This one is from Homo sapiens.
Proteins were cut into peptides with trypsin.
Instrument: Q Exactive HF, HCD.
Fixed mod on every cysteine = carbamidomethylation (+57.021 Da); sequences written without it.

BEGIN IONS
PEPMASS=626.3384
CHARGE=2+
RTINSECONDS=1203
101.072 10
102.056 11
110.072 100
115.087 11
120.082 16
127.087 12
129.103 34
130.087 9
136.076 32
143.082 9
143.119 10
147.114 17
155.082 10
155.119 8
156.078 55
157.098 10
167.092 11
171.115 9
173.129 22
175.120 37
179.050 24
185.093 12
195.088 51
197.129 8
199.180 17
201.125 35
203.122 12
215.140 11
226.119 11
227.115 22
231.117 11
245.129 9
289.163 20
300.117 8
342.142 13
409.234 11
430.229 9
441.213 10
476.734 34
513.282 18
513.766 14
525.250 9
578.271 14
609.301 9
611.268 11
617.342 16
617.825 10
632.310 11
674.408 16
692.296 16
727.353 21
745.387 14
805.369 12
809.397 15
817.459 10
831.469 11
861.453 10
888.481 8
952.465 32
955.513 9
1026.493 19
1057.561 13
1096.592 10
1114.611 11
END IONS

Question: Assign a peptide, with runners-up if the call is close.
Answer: HGPVGLLHVDAH
How sure: secure

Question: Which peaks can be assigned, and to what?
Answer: {"y1": 156.078, "y2": 227.115, "y3": 342.142, "y4": 441.213, "y5": 578.271, "y8": 861.453, "y11": 1114.611, "b2": 195.088, "b7": 674.408, "b10^2+": 513.282, "b11": 1096.592, "a2": 167.092, "p-17^2+": 617.825, "imm(H)": 110.072}